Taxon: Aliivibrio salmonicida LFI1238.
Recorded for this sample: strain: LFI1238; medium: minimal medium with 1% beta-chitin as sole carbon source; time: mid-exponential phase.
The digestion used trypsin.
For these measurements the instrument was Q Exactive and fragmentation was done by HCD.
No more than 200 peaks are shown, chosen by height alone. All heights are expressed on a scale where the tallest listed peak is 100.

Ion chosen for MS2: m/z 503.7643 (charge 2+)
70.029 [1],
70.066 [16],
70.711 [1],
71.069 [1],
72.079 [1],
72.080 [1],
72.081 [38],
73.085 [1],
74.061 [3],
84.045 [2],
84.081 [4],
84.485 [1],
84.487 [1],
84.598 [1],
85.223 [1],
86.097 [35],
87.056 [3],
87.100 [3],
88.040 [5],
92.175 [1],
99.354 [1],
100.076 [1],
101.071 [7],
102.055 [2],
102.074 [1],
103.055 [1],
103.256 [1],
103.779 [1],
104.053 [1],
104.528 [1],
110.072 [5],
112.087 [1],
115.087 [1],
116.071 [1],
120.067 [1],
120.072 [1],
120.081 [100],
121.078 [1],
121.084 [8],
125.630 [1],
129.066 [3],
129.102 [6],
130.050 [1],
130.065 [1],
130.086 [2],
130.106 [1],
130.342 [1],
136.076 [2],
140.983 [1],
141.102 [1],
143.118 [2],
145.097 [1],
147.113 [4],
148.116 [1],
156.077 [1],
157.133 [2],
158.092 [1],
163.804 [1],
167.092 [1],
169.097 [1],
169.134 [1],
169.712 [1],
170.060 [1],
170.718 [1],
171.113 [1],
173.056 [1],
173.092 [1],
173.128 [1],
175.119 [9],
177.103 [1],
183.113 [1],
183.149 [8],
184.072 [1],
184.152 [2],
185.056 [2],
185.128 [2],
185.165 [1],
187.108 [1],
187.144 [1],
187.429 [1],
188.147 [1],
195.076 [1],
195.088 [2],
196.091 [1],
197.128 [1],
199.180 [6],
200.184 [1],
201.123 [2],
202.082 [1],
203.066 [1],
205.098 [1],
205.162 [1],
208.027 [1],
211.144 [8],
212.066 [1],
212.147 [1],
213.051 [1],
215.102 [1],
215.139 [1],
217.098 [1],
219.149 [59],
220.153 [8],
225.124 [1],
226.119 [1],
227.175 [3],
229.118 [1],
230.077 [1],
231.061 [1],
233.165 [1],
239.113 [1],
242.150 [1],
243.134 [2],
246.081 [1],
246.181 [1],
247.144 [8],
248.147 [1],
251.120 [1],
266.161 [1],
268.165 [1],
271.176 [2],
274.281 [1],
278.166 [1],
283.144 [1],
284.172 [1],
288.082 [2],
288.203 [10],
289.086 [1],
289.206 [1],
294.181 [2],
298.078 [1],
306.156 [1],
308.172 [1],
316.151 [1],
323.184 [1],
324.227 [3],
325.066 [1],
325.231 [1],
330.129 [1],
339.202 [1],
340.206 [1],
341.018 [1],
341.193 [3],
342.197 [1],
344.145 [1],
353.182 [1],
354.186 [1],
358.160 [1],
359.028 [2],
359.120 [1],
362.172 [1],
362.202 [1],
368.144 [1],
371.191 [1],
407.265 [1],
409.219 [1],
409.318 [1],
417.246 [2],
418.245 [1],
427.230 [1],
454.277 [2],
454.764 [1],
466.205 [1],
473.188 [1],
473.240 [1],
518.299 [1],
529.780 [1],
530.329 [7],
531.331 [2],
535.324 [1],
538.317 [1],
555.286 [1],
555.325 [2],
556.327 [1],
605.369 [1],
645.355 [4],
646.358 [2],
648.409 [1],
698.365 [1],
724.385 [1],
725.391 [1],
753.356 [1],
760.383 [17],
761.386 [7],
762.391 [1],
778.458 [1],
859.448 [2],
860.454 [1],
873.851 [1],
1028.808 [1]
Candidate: FVDDLELR
ID confidence: near certain
Modified residues: none
Formula: C45H71N11O15
Theoretical neutral mass: 1005.5131 Da
Share of listed intensity explained: 69%
Bonds covered: 7 of 7
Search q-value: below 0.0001
From protein: Lipoprotein (VSAL_I2564, B6EKZ6)
Protein positions: 95-102
Taxon: Aliivibrio salmonicida
Marked peaks: 72.08 -> Imm-V; 73.09 -> Imm-V iso1; 84.05 -> Imm-E-H2O; 86.10 -> Imm-L/I; 87.10 -> Imm-L/I iso1; 88.04 -> Imm-D; 102.06 -> Imm-E; 112.09 -> Imm-R-NH3; 120.08 -> Imm-F; 121.08 -> Imm-F iso1; 158.09 -> y1-NH3; 175.12 -> y1; 187.11 -> int(VD-CO); 201.12 -> int(DL-CO); 203.07 -> int(DD-CO); 215.10 -> int(VD); 215.14 -> int(LE-CO); 219.15 -> a2; 220.15 -> a2 iso1; 225.12 -> int(LE-H2O); 229.12 -> int(DL); 231.06 -> int(DD); 243.13 -> int(LE); 247.14 -> b2; 248.15 -> b2 iso1; 271.18 -> y2-NH3; 288.20 -> y2; 289.21 -> y2 iso1; 323.18 -> y5^2+; 330.13 -> int(VDD); 344.15 -> int(DDL); 358.16 -> int(DLE); 362.17 -> b3; 417.25 -> y3; 418.25 -> y3 iso1; 473.19 -> int(DDLE); 530.33 -> y4; 531.33 -> y4 iso1; 645.36 -> y5; 646.36 -> y5 iso1; 760.38 -> y6; 761.39 -> y6 iso1; 762.39 -> y6 iso2; 859.45 -> y7; 860.45 -> y7 iso1
Apparently also in the isolation window: GAPLLIGDDVTIGHK, 3+, precursor 502.62. Ions: 129.07 -> b2; 147.11 -> y1; 226.12 -> b3; 284.17 -> y2; 339.20 -> b4; 341.19 -> y3; 454.28 -> y4; 555.33 -> y5